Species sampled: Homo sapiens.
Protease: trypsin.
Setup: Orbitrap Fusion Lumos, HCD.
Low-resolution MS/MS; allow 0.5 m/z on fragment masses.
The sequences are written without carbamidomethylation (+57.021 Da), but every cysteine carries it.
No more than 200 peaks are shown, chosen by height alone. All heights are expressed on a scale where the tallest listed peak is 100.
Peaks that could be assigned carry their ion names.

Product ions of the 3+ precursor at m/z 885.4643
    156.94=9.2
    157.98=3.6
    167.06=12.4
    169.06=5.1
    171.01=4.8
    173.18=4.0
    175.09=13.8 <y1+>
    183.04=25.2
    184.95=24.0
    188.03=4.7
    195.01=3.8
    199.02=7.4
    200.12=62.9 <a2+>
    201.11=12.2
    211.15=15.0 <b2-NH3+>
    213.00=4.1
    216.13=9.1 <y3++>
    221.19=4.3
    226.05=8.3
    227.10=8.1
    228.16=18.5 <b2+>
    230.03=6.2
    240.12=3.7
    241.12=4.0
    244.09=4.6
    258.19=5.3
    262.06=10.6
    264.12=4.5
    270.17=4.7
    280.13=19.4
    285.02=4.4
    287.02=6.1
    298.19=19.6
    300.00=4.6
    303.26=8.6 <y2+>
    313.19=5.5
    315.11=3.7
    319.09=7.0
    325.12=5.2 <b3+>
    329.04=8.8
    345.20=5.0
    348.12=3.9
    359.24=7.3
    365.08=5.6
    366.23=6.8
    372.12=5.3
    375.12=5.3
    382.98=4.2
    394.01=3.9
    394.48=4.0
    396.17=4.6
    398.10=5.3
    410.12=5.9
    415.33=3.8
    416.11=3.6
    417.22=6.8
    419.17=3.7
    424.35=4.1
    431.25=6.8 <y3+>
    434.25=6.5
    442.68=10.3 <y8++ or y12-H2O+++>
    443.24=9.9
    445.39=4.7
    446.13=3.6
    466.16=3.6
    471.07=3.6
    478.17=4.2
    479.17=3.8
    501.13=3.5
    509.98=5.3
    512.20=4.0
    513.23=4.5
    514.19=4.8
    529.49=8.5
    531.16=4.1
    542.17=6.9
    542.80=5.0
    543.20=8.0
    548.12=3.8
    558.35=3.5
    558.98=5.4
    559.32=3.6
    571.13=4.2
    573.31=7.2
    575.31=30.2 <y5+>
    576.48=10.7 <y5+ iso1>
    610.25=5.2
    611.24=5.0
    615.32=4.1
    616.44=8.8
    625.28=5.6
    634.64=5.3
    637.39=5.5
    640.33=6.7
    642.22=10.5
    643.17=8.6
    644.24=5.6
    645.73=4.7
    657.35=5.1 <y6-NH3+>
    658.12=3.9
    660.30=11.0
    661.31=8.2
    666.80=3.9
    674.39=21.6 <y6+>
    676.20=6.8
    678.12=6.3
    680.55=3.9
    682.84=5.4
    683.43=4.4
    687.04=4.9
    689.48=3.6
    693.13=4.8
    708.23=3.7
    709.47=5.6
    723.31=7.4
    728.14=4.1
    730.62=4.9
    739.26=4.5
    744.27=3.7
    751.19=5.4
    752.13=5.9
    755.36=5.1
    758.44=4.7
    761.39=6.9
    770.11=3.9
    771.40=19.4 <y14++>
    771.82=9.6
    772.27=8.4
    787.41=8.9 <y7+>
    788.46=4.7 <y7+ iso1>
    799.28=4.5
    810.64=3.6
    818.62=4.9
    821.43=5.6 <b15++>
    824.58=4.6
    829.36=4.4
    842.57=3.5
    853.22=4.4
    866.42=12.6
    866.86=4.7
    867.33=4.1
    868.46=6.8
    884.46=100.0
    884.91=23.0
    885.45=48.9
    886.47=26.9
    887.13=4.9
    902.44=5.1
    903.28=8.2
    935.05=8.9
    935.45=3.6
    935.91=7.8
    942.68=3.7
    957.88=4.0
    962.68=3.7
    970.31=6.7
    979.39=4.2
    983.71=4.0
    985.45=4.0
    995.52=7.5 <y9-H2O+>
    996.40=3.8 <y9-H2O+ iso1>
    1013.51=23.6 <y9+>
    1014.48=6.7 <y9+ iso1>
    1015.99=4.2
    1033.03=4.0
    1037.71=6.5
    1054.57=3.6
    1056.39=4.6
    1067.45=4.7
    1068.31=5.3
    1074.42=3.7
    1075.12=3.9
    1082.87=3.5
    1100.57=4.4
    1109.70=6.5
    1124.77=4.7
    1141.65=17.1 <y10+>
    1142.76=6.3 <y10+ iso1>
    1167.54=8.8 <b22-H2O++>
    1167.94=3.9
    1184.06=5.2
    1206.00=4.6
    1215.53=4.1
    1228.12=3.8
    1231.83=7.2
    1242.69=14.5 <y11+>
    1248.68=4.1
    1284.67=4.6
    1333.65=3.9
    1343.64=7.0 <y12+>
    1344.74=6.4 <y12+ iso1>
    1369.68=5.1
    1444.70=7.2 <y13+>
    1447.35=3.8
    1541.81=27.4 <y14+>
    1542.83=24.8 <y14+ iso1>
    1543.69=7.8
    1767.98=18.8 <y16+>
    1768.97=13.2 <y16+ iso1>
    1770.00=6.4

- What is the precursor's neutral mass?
  First m/z − 1.00728, then × 3: 2653.371 Da.

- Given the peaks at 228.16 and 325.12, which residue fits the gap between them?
  Here the gap is 96.96, a match for proline (P) with its residue mass of 97.05.

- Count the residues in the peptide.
  24 residues in total.

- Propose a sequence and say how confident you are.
  - NIPSIFNTPEPTTTQEPLVGSQKR (0.98)